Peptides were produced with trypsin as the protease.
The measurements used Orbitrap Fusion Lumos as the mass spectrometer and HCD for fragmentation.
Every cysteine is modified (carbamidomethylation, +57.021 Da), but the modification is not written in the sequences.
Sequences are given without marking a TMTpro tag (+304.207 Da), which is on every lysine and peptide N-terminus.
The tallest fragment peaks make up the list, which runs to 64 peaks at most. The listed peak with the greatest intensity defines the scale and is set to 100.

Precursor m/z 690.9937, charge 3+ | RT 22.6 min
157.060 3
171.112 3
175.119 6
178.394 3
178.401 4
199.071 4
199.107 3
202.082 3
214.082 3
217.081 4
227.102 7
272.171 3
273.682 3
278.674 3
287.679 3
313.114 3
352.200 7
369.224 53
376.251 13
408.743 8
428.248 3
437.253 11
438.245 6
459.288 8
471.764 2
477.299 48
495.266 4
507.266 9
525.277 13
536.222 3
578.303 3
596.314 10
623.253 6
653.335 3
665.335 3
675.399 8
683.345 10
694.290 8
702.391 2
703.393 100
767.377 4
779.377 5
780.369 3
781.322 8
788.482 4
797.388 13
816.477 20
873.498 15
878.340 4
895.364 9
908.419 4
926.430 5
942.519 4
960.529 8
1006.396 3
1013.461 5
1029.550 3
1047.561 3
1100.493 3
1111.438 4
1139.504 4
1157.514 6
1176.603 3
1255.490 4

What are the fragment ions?
703.393 → b4
369.224 → y3
477.299 → b2
816.477 → b5
873.498 → b6
797.388 → y8-98
525.277 → y5-98
376.251 → b1
596.314 → y6-98
683.345 → y7-98
895.364 → y8
675.399 → a4
781.322 → y7
694.290 → y6
459.288 → b2-18
960.529 → b7
352.200 → y3-17
227.102 → internal-PE
438.245 → y4-98
1157.514 → y12-98
175.119 → y1
623.253 → y5
1013.461 → y10-98
926.430 → y9-98
942.519 → b7-18
878.340 → y8-17
788.482 → a5
217.081 → internal-SE
1111.438 → y10
199.071 → internal-SE-18
1255.490 → y12
536.222 → y4
1047.561 → b8
199.107 → internal-TP
1100.493 → y11-98
1176.603 → b9
171.112 → internal-LG
1029.550 → b8-18
272.171 → y2
202.082 → internal-NS
1006.396 → y9-18

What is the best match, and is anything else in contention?
ATPELGSSENSASS[+79.9663]PPR [near certain]